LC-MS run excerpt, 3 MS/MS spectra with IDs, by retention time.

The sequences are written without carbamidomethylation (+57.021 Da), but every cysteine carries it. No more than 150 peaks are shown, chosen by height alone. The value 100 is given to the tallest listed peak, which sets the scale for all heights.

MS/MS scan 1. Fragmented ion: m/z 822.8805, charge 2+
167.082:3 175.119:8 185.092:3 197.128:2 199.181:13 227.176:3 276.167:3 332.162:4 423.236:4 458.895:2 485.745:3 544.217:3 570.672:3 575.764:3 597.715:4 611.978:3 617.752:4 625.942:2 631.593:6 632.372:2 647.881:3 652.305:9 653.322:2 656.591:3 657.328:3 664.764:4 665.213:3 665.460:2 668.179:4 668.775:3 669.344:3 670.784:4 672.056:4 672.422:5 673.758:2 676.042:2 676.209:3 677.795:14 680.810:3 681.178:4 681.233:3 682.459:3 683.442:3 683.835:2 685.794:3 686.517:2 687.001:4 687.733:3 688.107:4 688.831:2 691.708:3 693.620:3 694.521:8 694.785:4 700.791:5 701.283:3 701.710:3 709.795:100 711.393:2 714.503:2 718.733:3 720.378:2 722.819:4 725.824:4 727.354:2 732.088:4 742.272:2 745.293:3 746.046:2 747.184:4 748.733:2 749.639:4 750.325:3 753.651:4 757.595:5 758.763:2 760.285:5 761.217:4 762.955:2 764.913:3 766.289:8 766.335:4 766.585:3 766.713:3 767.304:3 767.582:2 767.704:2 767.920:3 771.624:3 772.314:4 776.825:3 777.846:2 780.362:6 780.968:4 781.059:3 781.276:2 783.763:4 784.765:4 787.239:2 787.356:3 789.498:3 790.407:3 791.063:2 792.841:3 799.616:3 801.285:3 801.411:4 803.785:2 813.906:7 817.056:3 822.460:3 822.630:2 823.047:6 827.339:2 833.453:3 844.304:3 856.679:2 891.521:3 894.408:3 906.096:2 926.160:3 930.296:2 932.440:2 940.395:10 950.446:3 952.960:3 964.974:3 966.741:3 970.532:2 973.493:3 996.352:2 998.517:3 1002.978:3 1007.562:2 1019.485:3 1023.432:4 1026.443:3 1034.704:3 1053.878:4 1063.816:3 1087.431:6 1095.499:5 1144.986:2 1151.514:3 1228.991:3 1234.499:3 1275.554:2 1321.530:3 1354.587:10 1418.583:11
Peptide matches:
* IIPSFM[Oxidation]CQGGDFTR, 0.99
Precursor mass error: +1.7 ppm; Neutral mass: 1643.746 Da; Order taken from the database: G9-D11
Annotated peaks: 709.795: y12++ | 677.795: y12-CH4SO++ | 199.181: a2 | 1418.583: y12 | 1354.587: y12-CH4SO | 940.395: y8 | 652.305: y6 | 175.119: y1 | 780.362: y7 | 1087.431: y9 | 700.791: y12-H2O++ | 617.752: y10++ | 766.335: y13++ | 332.162: int(PSF) | 423.236: y3 | 1023.432: y9-CH4SO | 276.167: y2 | 701.283: y12-NH3++ | 227.176: b2 | 1234.499: y10 | 1321.530: y11 | 544.217: y9++

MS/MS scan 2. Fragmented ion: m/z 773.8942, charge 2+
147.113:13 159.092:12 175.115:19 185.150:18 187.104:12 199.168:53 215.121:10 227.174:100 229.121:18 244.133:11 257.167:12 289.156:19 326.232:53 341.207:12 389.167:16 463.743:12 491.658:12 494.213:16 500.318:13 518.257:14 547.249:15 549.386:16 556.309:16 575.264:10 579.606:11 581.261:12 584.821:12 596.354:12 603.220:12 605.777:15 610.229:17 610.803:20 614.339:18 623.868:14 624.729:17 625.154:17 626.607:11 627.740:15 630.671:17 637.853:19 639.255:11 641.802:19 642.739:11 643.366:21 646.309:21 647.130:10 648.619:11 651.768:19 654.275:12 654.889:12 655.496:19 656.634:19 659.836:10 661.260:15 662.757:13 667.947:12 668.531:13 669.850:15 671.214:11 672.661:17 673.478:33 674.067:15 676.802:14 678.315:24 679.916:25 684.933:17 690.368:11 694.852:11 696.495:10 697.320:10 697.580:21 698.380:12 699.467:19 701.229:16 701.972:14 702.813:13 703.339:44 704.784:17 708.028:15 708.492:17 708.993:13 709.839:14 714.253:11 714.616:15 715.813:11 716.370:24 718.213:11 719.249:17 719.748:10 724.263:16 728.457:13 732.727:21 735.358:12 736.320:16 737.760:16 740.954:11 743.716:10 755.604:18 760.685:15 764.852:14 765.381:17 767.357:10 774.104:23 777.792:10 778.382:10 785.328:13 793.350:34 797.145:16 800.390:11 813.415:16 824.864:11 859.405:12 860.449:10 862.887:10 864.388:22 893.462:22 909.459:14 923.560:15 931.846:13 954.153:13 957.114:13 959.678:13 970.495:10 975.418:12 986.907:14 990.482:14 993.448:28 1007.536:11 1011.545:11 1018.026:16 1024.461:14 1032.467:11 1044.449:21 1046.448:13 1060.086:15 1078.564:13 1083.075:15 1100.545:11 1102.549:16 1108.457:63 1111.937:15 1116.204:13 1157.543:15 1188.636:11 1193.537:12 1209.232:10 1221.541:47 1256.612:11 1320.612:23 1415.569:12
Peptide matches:
* LLVLDEADEM[Oxidation]LNR, 0.99
Precursor mass error: +1.9 ppm; Neutral mass: 1545.774 Da; Order taken from the database: D5-E6, E9-R13
Annotated peaks: 227.174: b2 | 1108.457: y9 | 1221.541: y10 | 793.350: y6 | 678.315: y5 | 1320.612: y11 | 864.388: y7 | 765.381: parent-NH3++ | 1157.543: y10-CH4SO | 975.418: y8-H2O | 1256.612: y11-CH4SO | 800.390: y7-CH4SO

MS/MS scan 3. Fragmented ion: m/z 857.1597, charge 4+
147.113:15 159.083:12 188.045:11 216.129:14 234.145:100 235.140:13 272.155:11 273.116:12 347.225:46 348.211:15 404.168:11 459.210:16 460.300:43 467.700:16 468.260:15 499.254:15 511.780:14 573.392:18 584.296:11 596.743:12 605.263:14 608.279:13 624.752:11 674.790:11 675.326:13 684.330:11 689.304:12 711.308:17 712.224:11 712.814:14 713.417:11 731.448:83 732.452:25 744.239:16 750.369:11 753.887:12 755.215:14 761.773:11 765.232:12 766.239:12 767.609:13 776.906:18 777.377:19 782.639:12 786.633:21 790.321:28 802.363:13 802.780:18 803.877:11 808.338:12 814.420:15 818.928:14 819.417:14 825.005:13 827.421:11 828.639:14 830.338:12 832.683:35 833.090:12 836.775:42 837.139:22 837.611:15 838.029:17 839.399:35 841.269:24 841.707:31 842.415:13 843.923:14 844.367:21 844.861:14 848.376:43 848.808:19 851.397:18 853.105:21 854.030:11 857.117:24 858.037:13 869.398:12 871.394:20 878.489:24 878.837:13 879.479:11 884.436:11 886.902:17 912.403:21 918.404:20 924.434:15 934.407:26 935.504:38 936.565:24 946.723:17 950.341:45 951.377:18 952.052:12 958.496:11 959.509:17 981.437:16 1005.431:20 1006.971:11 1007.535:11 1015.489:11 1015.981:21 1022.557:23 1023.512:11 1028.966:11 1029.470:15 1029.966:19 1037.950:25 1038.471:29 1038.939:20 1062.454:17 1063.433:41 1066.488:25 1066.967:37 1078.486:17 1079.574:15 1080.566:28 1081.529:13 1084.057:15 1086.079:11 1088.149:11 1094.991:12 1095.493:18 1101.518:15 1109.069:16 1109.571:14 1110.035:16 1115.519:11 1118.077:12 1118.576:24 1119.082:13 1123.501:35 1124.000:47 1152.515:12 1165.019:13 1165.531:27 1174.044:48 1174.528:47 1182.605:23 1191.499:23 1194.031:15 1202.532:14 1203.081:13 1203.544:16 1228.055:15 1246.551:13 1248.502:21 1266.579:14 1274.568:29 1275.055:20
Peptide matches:
* KEAEGCDCLQGFQITHSLGGGTGSGM[Oxidation]GTLLISK, 0.99
Precursor mass error: +1.0 ppm; Neutral mass: 3424.610 Da; Order taken from the database: K1-C8, F12-T15, H16-S17, M26-T28
Annotated peaks: 234.145: y2 | 1174.044: b22++ | 1124.000: b21++ M+1 | 347.225: y3 | 950.341: b8 | 1063.433: b9 | 1123.501: b21++ | 1274.568: b25++ | 1080.566: y22-H2O++ | 1165.531: b22-NH3++ | 1037.950: b18++ | 1066.488: b19++ | 878.489: y8 | 1118.576: y23++ M+1 | 1191.499: b10 | 1022.557: y10 | 1248.502: b11 | 1029.966: b18-H2O++ M+2 | 573.392: y5 | 1095.493: b20++ M+1 | 1109.069: y23-H2O++ | 981.437: b17++ | 1194.031: b23-NH3++ | 468.260: y9++ | 147.113: y1 | 1029.470: b18-H2O++ M+1 | 1079.574: y11 | 1202.532: b23++ | 1109.571: y23-H2O++ M+1 | 511.780: y10++ | 1119.082: y23++ M+2 | 1165.019: b22-H2O++ | 1118.077: y23++ | 869.398: b15++ | 1094.991: b20++ | 1028.966: b18-H2O++ | 1007.535: y21-NH3++ | 624.752: b11++ | 1086.079: y23-CH4SO++

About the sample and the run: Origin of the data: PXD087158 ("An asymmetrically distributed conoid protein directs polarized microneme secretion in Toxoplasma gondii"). In terms of species, the sample is from Toxoplasma gondii ME49. Proximity-labelling proteomics in Toxoplasma gondii to map protein neighbourhoods of the inner conoid. CF5-TurboID samples were compared with cytosolic TurboID controls, and N- and C-terminal ICAT TurboID fusions were compared with matching controls, with two to three biological replicates each. Sample conditions: extract: streptavidin enrichment of biotinylated proteins, in-gel tryptic digest. Peptides were generated by digestion with trypsin.